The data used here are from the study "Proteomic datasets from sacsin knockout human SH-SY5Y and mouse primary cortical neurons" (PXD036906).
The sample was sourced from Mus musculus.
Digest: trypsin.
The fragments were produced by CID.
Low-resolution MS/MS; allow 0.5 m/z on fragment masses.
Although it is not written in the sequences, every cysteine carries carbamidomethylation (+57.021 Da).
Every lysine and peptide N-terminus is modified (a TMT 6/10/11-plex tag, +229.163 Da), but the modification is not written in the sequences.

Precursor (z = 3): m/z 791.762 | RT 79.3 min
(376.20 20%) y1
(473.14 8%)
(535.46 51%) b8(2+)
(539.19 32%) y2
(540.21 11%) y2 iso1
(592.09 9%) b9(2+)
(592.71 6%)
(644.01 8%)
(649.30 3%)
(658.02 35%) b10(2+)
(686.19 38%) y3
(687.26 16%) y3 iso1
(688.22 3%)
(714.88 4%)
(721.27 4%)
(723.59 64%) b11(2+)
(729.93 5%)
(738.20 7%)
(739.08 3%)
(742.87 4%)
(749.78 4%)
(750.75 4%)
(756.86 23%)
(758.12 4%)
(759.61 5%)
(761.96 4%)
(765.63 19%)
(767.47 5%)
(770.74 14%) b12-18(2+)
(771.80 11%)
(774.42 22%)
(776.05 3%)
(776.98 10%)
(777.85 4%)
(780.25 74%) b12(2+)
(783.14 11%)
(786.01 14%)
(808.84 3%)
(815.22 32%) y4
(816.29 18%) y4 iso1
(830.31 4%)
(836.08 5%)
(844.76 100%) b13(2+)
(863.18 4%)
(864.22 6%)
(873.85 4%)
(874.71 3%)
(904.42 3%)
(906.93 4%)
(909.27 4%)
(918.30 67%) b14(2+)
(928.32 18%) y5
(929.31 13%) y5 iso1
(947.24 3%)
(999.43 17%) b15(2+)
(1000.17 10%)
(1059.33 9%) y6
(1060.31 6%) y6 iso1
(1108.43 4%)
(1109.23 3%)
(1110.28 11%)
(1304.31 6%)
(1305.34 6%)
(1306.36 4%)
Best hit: RPLSVATDNMMLEFYK (99%)
Calculated monoisotopic mass: 2372.2638 Da; Intensity explained: 69%; Backbone bonds with an ion: 8 of 15; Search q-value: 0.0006; Organism: Mus musculus